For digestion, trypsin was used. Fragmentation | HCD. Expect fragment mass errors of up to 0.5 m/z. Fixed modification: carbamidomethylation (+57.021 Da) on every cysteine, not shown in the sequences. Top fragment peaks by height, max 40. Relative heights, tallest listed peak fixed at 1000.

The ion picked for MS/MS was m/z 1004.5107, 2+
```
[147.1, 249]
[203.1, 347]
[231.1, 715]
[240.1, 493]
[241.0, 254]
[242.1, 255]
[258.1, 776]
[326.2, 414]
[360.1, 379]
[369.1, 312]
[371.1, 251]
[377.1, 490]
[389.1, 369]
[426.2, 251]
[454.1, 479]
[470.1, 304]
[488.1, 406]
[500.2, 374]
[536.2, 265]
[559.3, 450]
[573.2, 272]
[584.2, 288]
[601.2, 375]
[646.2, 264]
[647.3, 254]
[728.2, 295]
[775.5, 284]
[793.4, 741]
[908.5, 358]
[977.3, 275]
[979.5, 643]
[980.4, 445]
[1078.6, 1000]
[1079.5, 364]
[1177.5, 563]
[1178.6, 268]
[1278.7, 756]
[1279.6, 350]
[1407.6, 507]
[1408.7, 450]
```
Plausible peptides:
#1 TEEQLETVVADFSGLLEK [very high, 99%]
Formula: C88H142N20O33
Precursor mass error: +1.0 ppm
Intensity explained: 69%
Neutral mass: 2007.007 Da
Fragment ions:
mz,ion
147.1,y1
203.1,a2
231.1,b2
360.1,b3
371.1,y3-18
389.1,y3
470.1,b4-18
488.1,b4
559.3,y5
573.2,a5
584.2,b5-17
601.2,b5
646.2,y6
775.5,y7-18
793.4,y7
908.5,y8
979.5,y9
980.4,y9 isotope
1078.6,y10
1079.5,y10 isotope
1177.5,y11
1178.6,y11 isotope
1278.7,y12
1279.6,y12 isotope
1407.6,y13
1408.7,y13 isotope